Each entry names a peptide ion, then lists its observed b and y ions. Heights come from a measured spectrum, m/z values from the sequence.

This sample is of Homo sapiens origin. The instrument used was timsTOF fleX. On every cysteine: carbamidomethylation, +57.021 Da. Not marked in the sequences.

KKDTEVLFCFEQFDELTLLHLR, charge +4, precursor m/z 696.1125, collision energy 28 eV
351.195 / 553 (b_6²⁺),
376.742 / 128 (y_6²⁺),
407.737 / 582 (b_7²⁺),
425.262 / 560 (y_3),
433.285 / 553 (y_7²⁺),
481.271 / 241 (b_8²⁺),
538.346 / 248 (y_4),
561.287 / 695 (b_9²⁺),
602.314 / 270 (b_5),
628.854 / 333 (y_10²⁺),
634.821 / 376 (b_10²⁺),
651.430 / 433 (y_5),
692.883 / 1000 (y_11²⁺),
699.342 / 503 (b_11²⁺),
701.383 / 503 (b_6),
752.478 / 489 (y_6),
757.404 / 589 (y_12²⁺),
763.371 / 546 (b_12²⁺),
814.467 / 631 (b_7),
830.938 / 333 (y_13²⁺),
836.906 / 220 (b_13²⁺),
865.562 / 227 (y_7),
910.954 / 319 (y_14²⁺),
958.940 / 426 (b_15²⁺),
961.535 / 241 (b_8),
984.488 / 135 (y_15²⁺),
994.604 / 128 (y_8),
1041.030 / 383 (y_16²⁺),
1121.566 / 163 (b_9),
1256.700 / 347 (y_10),
1384.758 / 270 (y_11)

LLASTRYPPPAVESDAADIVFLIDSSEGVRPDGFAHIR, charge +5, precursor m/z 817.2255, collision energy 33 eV
298.213 / 654 (b_3),
500.285 / 461 (b_9²⁺),
534.789 / 438 (y_9²⁺),
548.811 / 708 (b_10²⁺),
584.323 / 539 (y_10²⁺),
584.330 / 477 (b_11²⁺),
612.833 / 431 (y_11²⁺),
633.864 / 916 (b_12²⁺),
642.393 / 446 (b_6),
643.367 / 100 (y_5),
677.355 / 308 (y_12²⁺),
698.385 / 700 (b_13²⁺),
700.389 / 392 (y_6),
720.871 / 677 (y_13²⁺),
764.387 / 539 (y_14²⁺),
799.415 / 608 (b_15²⁺),
805.457 / 438 (b_7),
821.900 / 469 (y_15²⁺),
834.933 / 492 (b_16²⁺),
870.452 / 546 (b_17²⁺),
878.442 / 754 (y_16²⁺),
902.509 / 185 (b_8),
927.965 / 477 (b_18²⁺),
934.984 / 308 (y_17²⁺),
984.507 / 485 (b_19²⁺),
999.562 / 154 (b_9),
1008.518 / 523 (y_18²⁺),
1034.042 / 677 (b_20²⁺),
1058.053 / 392 (y_19²⁺),
1107.576 / 1000 (b_21²⁺),
1164.118 / 415 (b_22²⁺),
1167.638 / 331 (y_10),
1167.652 / 485 (b_11),
1266.720 / 408 (b_12),
1344.175 / 446 (y_25²⁺),
1493.749 / 69 (y_28²⁺)

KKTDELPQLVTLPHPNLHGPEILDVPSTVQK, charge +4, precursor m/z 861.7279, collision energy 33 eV
330.190 / 446 (y_6²⁺),
527.301 / 540 (b_9²⁺),
576.835 / 1000 (b_10²⁺),
602.314 / 187 (b_5),
627.359 / 482 (b_11²⁺),
663.369 / 532 (y_12²⁺),
683.901 / 698 (b_12²⁺),
691.880 / 547 (y_13²⁺),
715.398 / 388 (b_6),
758.441 / 309 (y_7),
873.468 / 403 (y_8),
986.552 / 338 (y_9),
1031.576 / 331 (b_18²⁺),
1039.555 / 381 (y_19²⁺),
1053.594 / 144 (b_9),
1096.097 / 518 (y_20²⁺),
1099.636 / 338 (y_10),
1146.621 / 288 (y_21²⁺),
1252.697 / 439 (y_23²⁺),
1253.710 / 252 (b_11),
1286.218 / 540 (b_23²⁺),
1325.731 / 388 (y_12),
1343.732 / 453 (b_24²⁺),
1382.753 / 626 (y_13)

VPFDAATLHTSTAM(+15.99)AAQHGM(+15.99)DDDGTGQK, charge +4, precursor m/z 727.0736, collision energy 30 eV
459.224 / 245 (b_4),
476.748 / 559 (b_9²⁺),
490.262 / 716 (y_5),
530.261 / 490 (b_5),
588.733 / 755 (y_11²⁺),
605.289 / 441 (y_6),
656.830 / 882 (b_13²⁺),
688.281 / 657 (y_13²⁺),
702.346 / 363 (b_7),
720.316 / 431 (y_7),
730.348 / 422 (b_14²⁺),
832.836 / 1000 (y_16²⁺),
883.359 / 529 (y_17²⁺),
926.875 / 569 (y_18²⁺),
977.399 / 627 (y_19²⁺),
982.378 / 647 (y_9),
1039.400 / 392 (y_10)

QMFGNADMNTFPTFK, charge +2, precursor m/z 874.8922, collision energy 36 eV
260.106 / 333 (b_2),
294.181 / 144 (y_2),
407.175 / 353 (b_3),
464.196 / 595 (b_4),
492.282 / 1000 (y_4),
578.239 / 163 (b_5),
639.350 / 340 (y_5),
649.276 / 72 (b_6),
740.398 / 608 (y_6),
764.303 / 268 (b_7),
854.441 / 732 (y_7),
895.344 / 510 (b_8),
985.481 / 392 (y_8),
1100.508 / 667 (y_9),
1110.434 / 281 (b_10),
1171.545 / 307 (y_10),
1257.503 / 59 (b_11),
1285.588 / 216 (y_11),
1342.610 / 274 (y_12),
1489.678 / 307 (y_13),
1620.719 / 183 (y_14)

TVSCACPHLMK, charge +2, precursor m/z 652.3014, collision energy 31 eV
391.237 / 331 (y_3),
448.186 / 551 (b_4),
528.296 / 424 (y_4),
625.349 / 407 (y_5),
679.254 / 398 (b_6),
785.380 / 1000 (y_6),
856.417 / 551 (y_7),
913.365 / 263 (b_8),
1016.447 / 178 (y_8),
1026.450 / 153 (b_9),
1103.479 / 949 (y_9)

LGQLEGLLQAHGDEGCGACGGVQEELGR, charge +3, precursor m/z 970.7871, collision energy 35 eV
232.140 / 462 (y_2),
299.171 / 90 (b_3),
345.224 / 193 (y_3),
366.188 / 490 (y_6²⁺),
412.255 / 503 (b_4),
474.267 / 435 (y_4),
541.298 / 290 (b_5),
552.759 / 1000 (y_10²⁺),
598.320 / 255 (b_6),
603.310 / 476 (y_5),
616.788 / 517 (y_12²⁺),
666.849 / 704 (b_13²⁺),
711.404 / 910 (b_7),
725.314 / 476 (y_14²⁺),
731.368 / 345 (y_6),
731.370 / 455 (b_14²⁺),
824.488 / 138 (b_8),
839.896 / 572 (b_16²⁺),
868.407 / 634 (b_17²⁺),
887.458 / 76 (y_8),
903.926 / 607 (b_18²⁺),
944.389 / 379 (y_18²⁺),
944.480 / 234 (y_9),
952.546 / 345 (b_9),
979.908 / 476 (y_19²⁺),
983.941 / 779 (b_19²⁺),
1012.452 / 331 (b_20²⁺),
1023.583 / 331 (b_10),
1043.937 / 469 (y_20²⁺),
1090.497 / 234 (b_22²⁺),
1100.479 / 324 (y_21²⁺),
1104.510 / 331 (y_10),
1157.021 / 379 (y_22²⁺),
1185.532 / 876 (y_23²⁺),
1219.047 / 379 (b_24²⁺),
1250.053 / 621 (y_24²⁺),
1306.595 / 455 (y_25²⁺)

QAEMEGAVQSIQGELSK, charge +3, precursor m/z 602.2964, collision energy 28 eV
347.229 / 316 (y_3),
387.721 / 417 (y_7²⁺),
431.237 / 459 (y_8²⁺),
460.186 / 330 (b_4),
476.271 / 101 (y_4),
495.267 / 353 (y_9²⁺),
533.293 / 1000 (y_5),
544.801 / 41 (y_10²⁺),
580.320 / 372 (y_11²⁺),
589.229 / 174 (b_5),
646.250 / 330 (b_6),
661.352 / 702 (y_6),
717.287 / 849 (b_7),
774.436 / 872 (y_7),
816.356 / 243 (b_8),
861.468 / 610 (y_8),
944.414 / 293 (b_9),
989.526 / 404 (y_9),
1031.446 / 234 (b_10),
1088.595 / 170 (y_10),
1144.530 / 142 (b_11)

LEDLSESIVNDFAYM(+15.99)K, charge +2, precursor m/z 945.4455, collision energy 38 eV
358.161 / 235 (b_3),
457.212 / 306 (y_3),
471.245 / 663 (b_4),
528.249 / 367 (y_4),
558.277 / 449 (b_5),
675.317 / 459 (y_5),
687.320 / 1000 (b_6),
774.352 / 500 (b_7),
790.344 / 428 (y_6),
887.436 / 582 (b_8),
904.387 / 500 (y_7),
986.504 / 694 (b_9),
1003.455 / 459 (y_8),
1116.539 / 582 (y_9),
1203.571 / 245 (y_10),
1215.574 / 796 (b_11),
1332.614 / 184 (y_11),
1419.646 / 337 (y_12),
1433.679 / 500 (b_13),
1532.730 / 357 (y_13)